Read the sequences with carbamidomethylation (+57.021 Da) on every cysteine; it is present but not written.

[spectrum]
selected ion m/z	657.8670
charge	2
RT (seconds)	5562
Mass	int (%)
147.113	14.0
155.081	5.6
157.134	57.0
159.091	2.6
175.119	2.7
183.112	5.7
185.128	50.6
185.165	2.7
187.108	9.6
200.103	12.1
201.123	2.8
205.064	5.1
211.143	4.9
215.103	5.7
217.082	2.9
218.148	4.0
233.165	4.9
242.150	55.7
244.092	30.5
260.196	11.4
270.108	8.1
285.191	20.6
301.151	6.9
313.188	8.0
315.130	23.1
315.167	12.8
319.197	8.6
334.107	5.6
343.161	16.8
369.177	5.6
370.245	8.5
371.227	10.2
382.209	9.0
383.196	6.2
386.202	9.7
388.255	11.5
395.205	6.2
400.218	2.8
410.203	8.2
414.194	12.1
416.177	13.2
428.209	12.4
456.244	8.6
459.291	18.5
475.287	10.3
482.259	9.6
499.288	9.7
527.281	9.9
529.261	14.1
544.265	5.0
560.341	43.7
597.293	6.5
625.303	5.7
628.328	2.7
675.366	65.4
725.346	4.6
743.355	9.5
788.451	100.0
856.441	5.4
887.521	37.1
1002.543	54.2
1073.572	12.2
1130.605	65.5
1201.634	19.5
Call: LAGADVIDTAQIK
Confidence: almost certain
Molecular formula: C57H99N15O20
Monoisotopic mass: 1313.7191 Da
Mass error: +0.3 ppm
Matched intensity: 81%
Cleavages seen: 12 of 12
Protein match: Transcription elongation factor GreA (greA, Q6ML22)
Precursor neutral mass: 1313.719 Da
Ions assigned:
147.11  y1
260.20  y2
388.26  y3
459.29  y4
560.34  y5
675.37  y6
788.45  y7
887.52  y8
1002.54  y9
1073.57  y10
1130.61  y11
1201.63  y12
185.13  b2
242.15  b3
313.19  b4
428.21  b5
527.28  b6
856.44  b9
370.25  y3-H2O
371.23  y3-NH3
410.20  b5-H2O
157.13  a2
285.19  a4
400.22  a5
499.29  a6
187.11  internal DV-CO
200.10  internal AQ
215.10  internal DV
217.08  internal DT
244.09  internal GAD
301.15  internal TAQ
315.13  internal AGAD
343.16  internal GADV
416.18  internal DTAQ

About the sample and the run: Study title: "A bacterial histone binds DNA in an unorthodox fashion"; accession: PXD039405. The sample: organism: Bdellovibrio bacteriovorus; material: cells; extract: whole cell extract; method: Q Exactive, HCD, 120 min gradient. Cleavage enzyme: trypsin. The fragmentation method was HCD.